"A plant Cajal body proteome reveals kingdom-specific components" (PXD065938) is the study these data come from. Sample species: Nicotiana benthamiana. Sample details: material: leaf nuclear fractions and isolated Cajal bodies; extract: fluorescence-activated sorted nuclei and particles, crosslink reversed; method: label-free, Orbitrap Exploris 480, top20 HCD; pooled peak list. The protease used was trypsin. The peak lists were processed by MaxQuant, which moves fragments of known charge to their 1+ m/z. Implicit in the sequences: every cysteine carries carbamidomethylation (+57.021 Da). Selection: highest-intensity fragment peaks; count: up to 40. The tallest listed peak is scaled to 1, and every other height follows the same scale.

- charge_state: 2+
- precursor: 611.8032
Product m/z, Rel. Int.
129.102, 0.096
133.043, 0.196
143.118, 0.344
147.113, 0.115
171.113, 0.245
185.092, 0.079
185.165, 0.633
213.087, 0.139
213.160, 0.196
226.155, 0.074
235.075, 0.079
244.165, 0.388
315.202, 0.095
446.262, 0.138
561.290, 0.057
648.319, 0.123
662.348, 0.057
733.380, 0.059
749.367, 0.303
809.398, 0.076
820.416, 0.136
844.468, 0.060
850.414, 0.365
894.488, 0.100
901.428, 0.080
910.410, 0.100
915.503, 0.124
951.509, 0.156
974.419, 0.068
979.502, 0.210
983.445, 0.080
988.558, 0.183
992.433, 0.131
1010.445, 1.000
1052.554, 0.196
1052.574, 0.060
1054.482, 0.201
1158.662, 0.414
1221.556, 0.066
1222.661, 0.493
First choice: LVCTTSDGLEK
Assignment confidence: 0.99
PTMs: only the fixed ones; Error: +0.6 ppm; Cleavages seen: 7 of 10; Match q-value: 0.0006; Precursor neutral mass: 1221.592 Da; Stretches of unproven order: L1-V2, G8-E10
Peak labels: 129.102 y1-H2O, 133.043 immonium C(cam), 147.113 y1, 185.165 a2, 213.160 b2, 446.262 y4, 561.290 y5, 648.319 y6, 749.367 y7, 850.414 y8, 992.433 y9-H2O, 1010.445 y9